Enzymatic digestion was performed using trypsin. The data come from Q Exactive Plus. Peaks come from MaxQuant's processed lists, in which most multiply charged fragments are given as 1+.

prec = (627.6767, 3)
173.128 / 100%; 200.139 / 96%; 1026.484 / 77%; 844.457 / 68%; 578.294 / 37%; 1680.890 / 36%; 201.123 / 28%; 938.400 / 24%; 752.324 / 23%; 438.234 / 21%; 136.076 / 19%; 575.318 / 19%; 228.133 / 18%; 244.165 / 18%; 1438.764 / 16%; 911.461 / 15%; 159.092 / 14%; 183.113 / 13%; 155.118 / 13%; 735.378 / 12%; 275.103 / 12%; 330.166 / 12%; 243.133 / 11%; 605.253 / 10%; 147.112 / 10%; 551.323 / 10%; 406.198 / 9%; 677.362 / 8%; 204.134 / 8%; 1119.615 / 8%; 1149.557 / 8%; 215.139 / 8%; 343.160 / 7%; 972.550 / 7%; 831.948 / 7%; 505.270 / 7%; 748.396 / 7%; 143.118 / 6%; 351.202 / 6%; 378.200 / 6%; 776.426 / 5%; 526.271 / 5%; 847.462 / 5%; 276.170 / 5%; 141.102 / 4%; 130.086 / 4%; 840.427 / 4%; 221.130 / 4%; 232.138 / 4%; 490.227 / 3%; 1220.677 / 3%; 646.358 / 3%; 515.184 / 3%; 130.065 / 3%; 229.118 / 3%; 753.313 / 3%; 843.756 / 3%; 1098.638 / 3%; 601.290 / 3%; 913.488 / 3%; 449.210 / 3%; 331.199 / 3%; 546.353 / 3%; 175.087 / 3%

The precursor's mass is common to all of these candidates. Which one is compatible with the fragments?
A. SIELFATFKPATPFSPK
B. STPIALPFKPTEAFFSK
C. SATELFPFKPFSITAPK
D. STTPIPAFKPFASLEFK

Candidate A.

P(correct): 0.99
Marked peaks: y1-NH3+ at 130.086, y1+ at 147.112, a2+ at 173.128, b2-H2O+ at 183.113, b2+ at 201.123, y2+ at 244.165, b3+ at 330.166, y3+ at 331.199, y5+ at 575.318, y12++ at 646.358, y14++ at 776.426, y15-H2O++ at 831.948, y8+ at 844.457, y9+ at 972.550, y10+ at 1119.615, y11+ at 1220.677, y13+ at 1438.764, y15+ at 1680.890